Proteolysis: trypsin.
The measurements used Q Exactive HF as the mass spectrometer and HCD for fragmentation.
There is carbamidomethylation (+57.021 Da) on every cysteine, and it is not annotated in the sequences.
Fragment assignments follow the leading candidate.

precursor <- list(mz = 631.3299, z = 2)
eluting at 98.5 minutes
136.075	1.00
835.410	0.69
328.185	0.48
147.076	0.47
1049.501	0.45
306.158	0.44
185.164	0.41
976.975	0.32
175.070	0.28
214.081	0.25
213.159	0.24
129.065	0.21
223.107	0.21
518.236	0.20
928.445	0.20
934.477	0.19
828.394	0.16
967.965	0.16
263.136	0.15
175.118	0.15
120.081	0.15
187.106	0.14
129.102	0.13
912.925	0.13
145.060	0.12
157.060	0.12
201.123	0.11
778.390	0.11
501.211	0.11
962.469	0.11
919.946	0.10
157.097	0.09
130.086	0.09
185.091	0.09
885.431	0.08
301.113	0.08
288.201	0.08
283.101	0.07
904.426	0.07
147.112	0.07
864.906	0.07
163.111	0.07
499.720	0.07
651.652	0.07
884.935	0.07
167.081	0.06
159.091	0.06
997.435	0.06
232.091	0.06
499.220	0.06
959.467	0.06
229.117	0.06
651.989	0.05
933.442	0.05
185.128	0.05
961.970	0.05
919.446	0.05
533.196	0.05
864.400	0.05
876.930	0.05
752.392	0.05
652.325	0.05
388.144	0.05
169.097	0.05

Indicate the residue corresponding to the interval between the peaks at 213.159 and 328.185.
The difference is 115.026, which corresponds to aspartate (D), residue mass 115.027.

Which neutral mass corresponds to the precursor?
M = (m/z − 1.00728) × 2 = 1260.645 Da.

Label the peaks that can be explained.
120.081 (Imm-F), 175.118 (y1), 185.164 (a2), 213.159 (b2), 306.158 (y2), 328.185 (b3), 501.211 (y4-NH3), 518.236 (y4), 778.390 (y6), 835.410 (y7), 934.477 (y8), 1049.501 (y9)

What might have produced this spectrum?
VLDVGFLPDMR (99%)

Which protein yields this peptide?
Ryanodine receptor 1 (Ryr1, E9PZQ0), residues 2522 to 2532.

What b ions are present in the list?
b2 and b3.